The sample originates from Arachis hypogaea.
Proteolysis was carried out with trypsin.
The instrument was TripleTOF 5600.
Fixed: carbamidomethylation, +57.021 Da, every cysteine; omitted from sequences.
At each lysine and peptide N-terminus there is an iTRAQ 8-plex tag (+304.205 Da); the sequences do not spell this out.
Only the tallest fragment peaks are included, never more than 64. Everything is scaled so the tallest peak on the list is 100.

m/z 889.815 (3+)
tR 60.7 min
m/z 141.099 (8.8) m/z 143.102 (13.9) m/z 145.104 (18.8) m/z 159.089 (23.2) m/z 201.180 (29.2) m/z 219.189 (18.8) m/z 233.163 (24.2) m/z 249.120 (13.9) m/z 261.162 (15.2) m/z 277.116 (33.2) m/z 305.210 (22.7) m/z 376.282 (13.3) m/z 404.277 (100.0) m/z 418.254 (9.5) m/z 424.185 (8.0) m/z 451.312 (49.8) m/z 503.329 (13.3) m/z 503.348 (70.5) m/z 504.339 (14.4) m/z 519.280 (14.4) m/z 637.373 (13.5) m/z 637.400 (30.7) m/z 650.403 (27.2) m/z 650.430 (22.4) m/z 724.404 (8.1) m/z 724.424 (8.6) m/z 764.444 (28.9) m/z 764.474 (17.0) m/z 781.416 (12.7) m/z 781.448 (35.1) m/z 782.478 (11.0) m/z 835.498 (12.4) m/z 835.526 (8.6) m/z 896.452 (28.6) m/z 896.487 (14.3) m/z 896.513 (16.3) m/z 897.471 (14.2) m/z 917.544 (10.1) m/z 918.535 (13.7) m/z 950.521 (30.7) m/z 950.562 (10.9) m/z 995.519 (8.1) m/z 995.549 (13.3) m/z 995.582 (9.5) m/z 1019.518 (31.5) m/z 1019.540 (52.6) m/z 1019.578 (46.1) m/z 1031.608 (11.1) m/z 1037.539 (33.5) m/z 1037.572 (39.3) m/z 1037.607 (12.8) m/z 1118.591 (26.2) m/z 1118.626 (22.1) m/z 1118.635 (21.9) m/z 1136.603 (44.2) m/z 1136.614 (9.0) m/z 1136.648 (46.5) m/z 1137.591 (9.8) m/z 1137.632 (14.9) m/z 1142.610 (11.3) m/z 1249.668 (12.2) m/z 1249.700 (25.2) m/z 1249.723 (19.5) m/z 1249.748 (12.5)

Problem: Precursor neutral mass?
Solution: It comes to 2666.423 Da, via (m/z − 1.00728) × 3.

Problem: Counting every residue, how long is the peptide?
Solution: 18 amino acid residues.

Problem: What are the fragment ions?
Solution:
b1 404.277
b2 503.348
b7-H2O 1019.540
y1 451.312
b7 1037.572
y4 781.448
internal FE 277.116
y2 637.400
b6 950.521
b9 1249.700
W immonium 159.089
intact tag 305.210
b3 650.430
b8-H2O 1118.626
b4 764.474
y5 896.487
y6 995.549
a1 376.282
b5 835.498
y7 1142.610
b8 1136.614
y3 724.424
internal FEF 424.185

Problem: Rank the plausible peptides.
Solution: VVFNADSVLFEFVDGSWK
P(correct): 0.99

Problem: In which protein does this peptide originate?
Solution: RanBD1 domain-containing protein (Ahy_A07g037366, A0A445CIJ3), residues 316 to 333.